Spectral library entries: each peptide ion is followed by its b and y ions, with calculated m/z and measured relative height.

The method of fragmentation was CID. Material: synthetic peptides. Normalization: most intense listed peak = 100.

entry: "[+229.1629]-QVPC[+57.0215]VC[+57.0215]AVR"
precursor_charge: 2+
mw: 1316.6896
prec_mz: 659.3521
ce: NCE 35
mass_to_charge: [274.187,345.224,358.229,431.207,457.297,480.741,505.255,554.350,604.324,714.381,764.354,813.449,861.407,960.475,973.480,1044.517,1143.585]
rel: [1,2,54,4,48,2,11,3,6,10,5,10,100,32,5,10,12]
assignment: ["y(2)","y(3)","b(1)","y(7)^2","b(2)","y(8)^2","y(4)","b(3)","y(5)","b(4)","y(6)","b(5)","y(7)","y(8)","b(6)","b(7)","b(8)"]

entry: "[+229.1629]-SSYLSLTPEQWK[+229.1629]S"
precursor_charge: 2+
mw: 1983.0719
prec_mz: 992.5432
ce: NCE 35
mass_to_charge: [317.202,404.234,463.308,567.298,649.387,652.856,680.382,767.414,777.446,834.446,880.498,906.488,940.022,981.545,1003.541,1104.589,1207.641,1217.673,1304.705,1335.699,1417.789,1521.779,1580.852,1667.884]
rel: [4,11,14,37,17,9,45,54,29,5,51,7,52,36,100,66,13,23,49,9,16,7,5,5]
assignment: ["b(1)","b(2)","y(2)","b(3)","y(3)","y(9)^2","b(4)","b(5)","y(4)","y(12)^2","b(6)","y(5)","b(12)^2","b(7)","y(6)","y(7)","b(9)","y(8)","y(9)","b(10)","y(10)","b(11)","y(11)","y(12)"]

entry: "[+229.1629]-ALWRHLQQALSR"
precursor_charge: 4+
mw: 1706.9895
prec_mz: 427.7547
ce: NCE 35
mass_to_charge: [175.119,188.121,262.151,287.669,298.515,301.207,336.210,351.698,370.216,375.235,378.740,408.240,414.291,421.582,445.261,446.272,447.269,482.956,503.811,511.967,554.820,567.840,574.331,631.870,667.388,702.389,756.472]
rel: [8,1,16,2,2,2,3,1,41,41,100,6,5,17,30,42,62,1,47,4,2,66,32,20,12,1,1]
assignment: ["y(1)","y(3)^2","y(2)","y(5)^2","b(5)^3","b(1)","b(6)^3","y(6)^2","y(9)^3","y(3)","b(4)^2","y(7)^2","b(2)","b(8)^3","b(9)^3","y(4)","b(5)^2","b(10)^3","b(6)^2","b(11)^3","y(9)^2","b(7)^2","y(5)","b(8)^2","b(9)^2","y(6)","b(4)"]

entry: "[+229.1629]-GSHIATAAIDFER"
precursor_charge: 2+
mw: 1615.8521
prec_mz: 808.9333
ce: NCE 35
mass_to_charge: [287.192,304.162,374.224,375.693,398.729,434.248,451.230,461.735,469.766,511.283,526.309,566.257,583.822,622.325,624.367,657.356,665.841,679.341,695.404,721.878,750.378,796.451,821.415,867.489,922.463,938.526,993.500,1051.610,1106.584,1166.637,1243.643,1313.705,1330.675,1442.748]
rel: [8,3,16,2,4,12,100,1,18,67,3,11,17,2,53,2,3,7,31,7,20,8,17,19,35,30,97,22,38,99,20,5,10,24]
assignment: ["b(1)","y(2)","b(2)","y(6)^2","b(6)^2","b(7)^2","y(3)","y(8)^2","b(8)^2","b(3)","b(9)^2","y(4)","b(10)^2","y(11)^2","b(4)","b(11)^2","y(12)^2","y(5)","b(5)","b(12)^2","y(6)","b(6)","y(7)","b(7)","y(8)","b(8)","y(9)","b(9)","y(10)","b(10)","y(11)","b(11)","y(12)","b(12)"]

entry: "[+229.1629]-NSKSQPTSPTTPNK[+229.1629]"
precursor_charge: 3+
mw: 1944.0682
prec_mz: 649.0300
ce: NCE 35
mass_to_charge: [294.189,323.690,344.213,376.276,387.719,395.237,431.245,436.245,443.763,486.769,487.279,490.319,530.285,537.803,559.340,578.812,586.330,587.371,629.335,679.859,688.419,693.875,728.386,757.922,774.431,785.407,789.467,871.484,886.520,972.531,973.552,1059.563,1074.599,1171.652,1358.711]
rel: [7,1,4,5,5,1,2,2,34,5,27,6,19,2,7,5,75,100,10,39,17,2,2,1,49,7,7,2,66,10,15,18,2,8,1]
assignment: ["y(3)^2","b(4)^2","b(1)","y(1)","b(5)^2","y(5)^2","b(2)","b(6)^2","y(6)^2","b(7)^2","y(7)^2","y(2)","b(8)^2","y(8)^2","b(3)","b(9)^2","y(9)^2","y(3)","b(10)^2","b(11)^2","y(4)","y(11)^2","b(12)^2","y(12)^2","b(5)","b(13)^2","y(5)","b(6)","y(6)","b(7)","y(7)","b(8)","y(8)","y(9)","b(11)"]

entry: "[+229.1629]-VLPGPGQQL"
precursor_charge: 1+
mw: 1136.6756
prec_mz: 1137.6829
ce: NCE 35
mass_to_charge: [329.239,442.323,539.375,542.293,596.397,599.315,696.367,750.471,809.452,878.530,1006.588]
rel: [1,8,1,12,6,6,100,2,43,12,15]
assignment: ["b(1)","b(2)","b(3)","y(5)","b(4)","y(6)","y(7)","b(6)","y(8)","b(7)","b(8)"]

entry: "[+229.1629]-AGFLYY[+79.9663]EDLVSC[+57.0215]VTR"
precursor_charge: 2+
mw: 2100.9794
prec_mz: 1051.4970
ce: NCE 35
mass_to_charge: [301.207,358.229,375.235,505.297,535.266,539.763,618.381,622.298,661.278,721.366,742.810,781.445,834.450,872.886,901.397,949.477,1024.474,1078.520,1153.517,1268.544,1321.549,1381.628,1480.696,1484.613,1597.697,1727.759,1744.765,1801.787,1826.827,1927.875]
rel: [4,9,3,26,6,1,28,29,1,19,1,26,100,1,1,14,14,8,13,84,15,19,30,25,18,4,6,12,3,3]
assignment: ["b(1)","b(2)","y(3)","b(3)","y(4)","y(9)^2","b(4)","y(5)","y(10)^2","y(6)","y(11)^2","b(5)","y(7)","y(13)^2","y(14)^2","y(8)","b(6)","y(9)","b(7)","b(8)","y(10)","b(9)","b(10)","y(11)","y(12)","b(12)","y(13)","y(14)","b(13)","b(14)"]

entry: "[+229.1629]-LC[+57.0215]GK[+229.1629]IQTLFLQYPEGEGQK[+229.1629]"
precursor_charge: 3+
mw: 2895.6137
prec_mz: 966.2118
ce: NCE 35
mass_to_charge: [376.276,487.261,504.334,515.828,561.356,568.793,579.857,630.381,686.923,690.398,747.420,760.457,816.999,876.462,881.029,917.564,973.515,1030.648,1075.608,1104.119,1136.578,1158.707,1169.165,1197.675,1259.755,1261.180,1264.637,1277.691,1372.839,1377.721,1519.907,1524.790,1632.991,1761.050,1924.113]
rel: [3,6,1,2,10,4,6,9,26,2,15,44,26,4,100,1,34,2,4,1,19,1,6,2,1,2,6,1,3,4,2,3,2,2,2]
assignment: ["y(1)","y(7)^2","y(2)","b(5)^2","y(3)","y(8)^2","b(6)^2","b(7)^2","b(8)^2","y(4)","y(5)","b(9)^2","b(10)^2","y(6)","b(11)^2","b(4)","y(7)","b(5)","b(14)^2","b(15)^2","y(8)","b(6)","y(16)^2","y(17)^2","b(7)","b(18)^2","y(9)","y(18)^2","b(8)","y(10)","b(9)","y(11)","b(10)","b(11)","b(12)"]

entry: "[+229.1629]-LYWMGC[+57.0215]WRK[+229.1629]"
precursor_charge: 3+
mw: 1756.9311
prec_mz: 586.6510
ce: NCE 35
mass_to_charge: [343.254,359.732,376.276,468.258,506.318,533.778,626.818,691.839,692.397,708.349,823.437,880.459,935.508,1040.490,1066.549]
rel: [27,11,62,8,27,14,35,14,51,100,19,16,5,11,5]
assignment: ["b(1)","y(3)^2","y(1)","y(5)^2","b(2)","y(6)^2","y(7)^2","b(8)^2","b(3)","y(8)^2","b(4)","b(5)","y(5)","b(6)","y(6)"]